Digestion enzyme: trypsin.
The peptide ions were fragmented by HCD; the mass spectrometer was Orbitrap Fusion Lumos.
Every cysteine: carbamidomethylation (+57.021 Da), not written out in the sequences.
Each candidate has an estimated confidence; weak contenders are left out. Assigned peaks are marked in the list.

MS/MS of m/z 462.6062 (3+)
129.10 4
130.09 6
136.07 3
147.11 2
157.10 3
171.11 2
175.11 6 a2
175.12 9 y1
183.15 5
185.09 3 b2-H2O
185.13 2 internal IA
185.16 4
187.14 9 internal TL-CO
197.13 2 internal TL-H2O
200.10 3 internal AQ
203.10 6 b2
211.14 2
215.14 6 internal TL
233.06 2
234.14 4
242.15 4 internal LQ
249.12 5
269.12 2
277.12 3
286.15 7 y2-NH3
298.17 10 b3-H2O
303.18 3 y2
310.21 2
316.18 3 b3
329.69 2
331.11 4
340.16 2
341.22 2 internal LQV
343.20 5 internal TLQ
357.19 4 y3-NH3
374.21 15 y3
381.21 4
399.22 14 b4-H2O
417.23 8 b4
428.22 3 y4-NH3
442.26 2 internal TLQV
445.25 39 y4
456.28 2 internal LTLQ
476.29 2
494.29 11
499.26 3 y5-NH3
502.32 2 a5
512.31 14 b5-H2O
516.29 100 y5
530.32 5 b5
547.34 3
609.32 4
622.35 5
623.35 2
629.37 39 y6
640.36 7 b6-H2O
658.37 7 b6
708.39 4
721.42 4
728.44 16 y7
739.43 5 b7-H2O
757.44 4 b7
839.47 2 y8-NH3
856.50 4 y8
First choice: TTLTLQVIAAAQR, probability 99%
Molecular formula: C60H108N18O19
Calculated monoisotopic mass: 1384.8038 Da
Error: -5.1 ppm
Intensity explained: 80%
Cleavages seen: 11 of 12
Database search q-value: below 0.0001
Precursor neutral mass: 1384.797 Da